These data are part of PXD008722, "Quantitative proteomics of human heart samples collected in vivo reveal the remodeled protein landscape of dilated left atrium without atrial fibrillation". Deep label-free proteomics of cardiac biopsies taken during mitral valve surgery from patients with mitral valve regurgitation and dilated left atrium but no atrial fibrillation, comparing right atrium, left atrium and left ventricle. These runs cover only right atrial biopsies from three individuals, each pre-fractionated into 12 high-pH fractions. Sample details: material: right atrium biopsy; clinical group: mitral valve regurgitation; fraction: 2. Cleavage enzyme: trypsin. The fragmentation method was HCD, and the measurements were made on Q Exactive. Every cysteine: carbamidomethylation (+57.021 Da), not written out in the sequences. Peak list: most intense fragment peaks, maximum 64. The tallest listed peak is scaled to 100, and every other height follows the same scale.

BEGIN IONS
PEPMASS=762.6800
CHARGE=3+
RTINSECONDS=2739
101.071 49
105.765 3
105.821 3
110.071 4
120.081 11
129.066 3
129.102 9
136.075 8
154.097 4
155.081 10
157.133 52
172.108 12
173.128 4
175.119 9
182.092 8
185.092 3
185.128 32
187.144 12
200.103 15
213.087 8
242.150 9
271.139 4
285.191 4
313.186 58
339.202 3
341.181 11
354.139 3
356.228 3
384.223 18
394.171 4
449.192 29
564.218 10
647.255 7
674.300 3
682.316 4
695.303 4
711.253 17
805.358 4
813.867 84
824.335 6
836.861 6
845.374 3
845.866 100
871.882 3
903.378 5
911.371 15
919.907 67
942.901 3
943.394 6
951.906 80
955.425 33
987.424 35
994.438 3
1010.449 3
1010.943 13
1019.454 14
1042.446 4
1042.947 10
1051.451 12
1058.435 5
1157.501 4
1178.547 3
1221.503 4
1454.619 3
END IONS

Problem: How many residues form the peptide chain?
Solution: 19 amino acid residues.

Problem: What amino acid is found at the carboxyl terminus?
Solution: Residue: arginine (R).

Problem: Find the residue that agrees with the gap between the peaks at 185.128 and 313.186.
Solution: The residue matching the gap of 128.058 is glutamine (Q), residue mass 128.059.

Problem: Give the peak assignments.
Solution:
845.866	y13(2+)
813.867	y13-CH4SO(2+)
951.906	y15(2+)
919.907	y15-CH4SO(2+)
313.186	b3
157.133	a2
101.071	immonium Q
987.424	y16(2+)
955.425	y16-CH4SO(2+)
185.128	b2
449.192	y3
384.223	b4
711.253	y5
911.371	y7
200.103	int. QA
1019.454	y17-CH4SO(2+)
1051.451	y17(2+)
172.108	int. QA-CO
120.081	immonium F
1042.947	y17-NH3(2+)
564.218	y4
242.150	int. LQ
175.119	y1
213.087	int. PD
136.075	immonium Y
647.255	y5-CH4SO
836.861	y13-H2O(2+)
943.394	y15-NH3(2+)
824.335	y6
903.378	y14(2+)
1058.435	y8
1221.503	y9
682.316	int. PDPTRD
1157.501	y9-CH4SO
285.191	a3
1042.446	y17-H2O(2+)
942.901	y15-H2O(2+)
185.092	int. PD-CO
994.438	y8-CH4SO
356.228	a4

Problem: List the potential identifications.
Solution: ALQAPDPTRDYFSLM[Oxidation]DCNR
How sure: 0.99

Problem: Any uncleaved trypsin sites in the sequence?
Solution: The sequence shows 1: after R9.